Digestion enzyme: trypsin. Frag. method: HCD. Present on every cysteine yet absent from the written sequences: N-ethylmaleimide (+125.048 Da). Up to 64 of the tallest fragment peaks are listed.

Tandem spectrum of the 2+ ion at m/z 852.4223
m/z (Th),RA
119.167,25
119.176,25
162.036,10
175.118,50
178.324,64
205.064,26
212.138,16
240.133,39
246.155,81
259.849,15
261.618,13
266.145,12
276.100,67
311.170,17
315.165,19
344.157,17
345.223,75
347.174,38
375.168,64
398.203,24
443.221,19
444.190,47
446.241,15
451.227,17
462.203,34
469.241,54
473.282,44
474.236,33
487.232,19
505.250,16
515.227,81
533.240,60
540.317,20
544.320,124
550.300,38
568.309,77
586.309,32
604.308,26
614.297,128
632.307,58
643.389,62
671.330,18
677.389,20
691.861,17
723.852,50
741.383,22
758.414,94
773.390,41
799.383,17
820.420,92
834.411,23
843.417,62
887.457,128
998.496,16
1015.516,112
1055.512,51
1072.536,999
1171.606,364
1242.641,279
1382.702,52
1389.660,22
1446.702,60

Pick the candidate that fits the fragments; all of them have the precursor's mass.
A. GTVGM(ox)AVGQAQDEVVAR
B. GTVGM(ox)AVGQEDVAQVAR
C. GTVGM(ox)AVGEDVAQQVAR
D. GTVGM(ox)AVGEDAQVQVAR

GTVGM(ox)AVGQEDVAQVAR, candidate B.

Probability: 0.99
Peak labels: y1 (175.118) | int GM(ox) (205.064) | b3-H2O (240.133) | y2 (246.155) | int GM(ox)A (276.100) | b4 (315.165) | y3 (345.223) | int VGM(ox)A (375.168) | b5-CH4SO (398.203) | b5-H2O (444.190) | b5 (462.203) | b6-CH4SO (469.241) | y4 (473.282) | b6-H2O (515.227) | b6 (533.240) | y5 (544.320) | b7-CH4SO (568.309) | y11^2+ (586.309) | a7 (604.308) | b7-H2O (614.297) | b7 (632.307) | y6 (643.389) | y14^2+ (723.852) | y7-NH3 (741.383) | y7 (758.414) | y15^2+ (773.390) | b9-H2O (799.383) | prec-CH4SO^2+ (820.420) | prec-H2O^2+ (843.417) | y8 (887.457) | y9-NH3 (998.496) | y9 (1015.516) | y10-NH3 (1055.512) | y10 (1072.536) | y11 (1171.606) | y12 (1242.641) | y14-CH4SO (1382.702) | y14 (1446.702)